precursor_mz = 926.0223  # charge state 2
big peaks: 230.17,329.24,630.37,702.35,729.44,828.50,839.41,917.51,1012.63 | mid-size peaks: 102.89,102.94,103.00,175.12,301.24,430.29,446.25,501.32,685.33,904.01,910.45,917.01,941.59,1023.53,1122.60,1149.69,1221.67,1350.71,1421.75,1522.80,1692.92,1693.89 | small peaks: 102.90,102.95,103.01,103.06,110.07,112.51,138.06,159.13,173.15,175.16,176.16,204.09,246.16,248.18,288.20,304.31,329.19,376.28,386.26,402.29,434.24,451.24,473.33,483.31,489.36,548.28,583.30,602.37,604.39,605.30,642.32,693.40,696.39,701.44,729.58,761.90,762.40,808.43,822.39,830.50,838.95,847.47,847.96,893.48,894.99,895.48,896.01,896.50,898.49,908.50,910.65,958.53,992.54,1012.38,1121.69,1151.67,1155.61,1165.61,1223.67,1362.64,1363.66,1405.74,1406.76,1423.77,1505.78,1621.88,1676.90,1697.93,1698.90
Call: (tmt)-VTAEVVLAHPGGGSTAR
Confidence: 0.99
Not ruled out: -
Elemental formula: C77[13C]4H136N23[15N]O25
Mass error: +4.7 ppm
Intensity explained: 73%
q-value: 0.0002
Species: Rattus norvegicus
Neutral mass: 1850.030 Da
Order not fixed by the main ion series: S14-T15
Assigned peaks:
Imm-H: 110.07
y1+: 175.12
cleaved tag: 230.17
y2+: 246.16
a1+: 301.24
y3-H2O+: 329.19
b1+: 329.24
a2+: 402.29
b2+: 430.29
y4+: 434.24
a3+: 473.33
b3-H2O+: 483.31
b3+: 501.32
y6+: 548.28
a4+: 602.37
y7+: 605.30
b4+: 630.37
y8-NH3+: 685.33
a5+: 701.44
y8+: 702.35
b5+: 729.44
y16++: 761.90
y16++ isotope: 762.40
y9-NH3+: 822.39
b6+: 828.50
y9+: 839.41
y10+: 910.45
p-H2O++: 917.01
p-NH3++: 917.51
b7+: 941.59
b8+: 1012.63
y11+: 1023.53
a9+: 1121.69
y12+: 1122.60
b9+: 1149.69
y13+: 1221.67
y14+: 1350.71
y15+: 1421.75
y16-NH3+: 1505.78
y16+: 1522.80

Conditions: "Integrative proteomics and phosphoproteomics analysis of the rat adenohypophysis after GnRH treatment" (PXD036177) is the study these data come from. Species sampled: Rattus norvegicus. Recorded for this sample: material: adenohypophysis; multiplexed conditions: negative control and GnRH (gonadorelin) treated. Proteolysis was carried out with trypsin. Instrument: Q Exactive HF; fragmentation: HCD.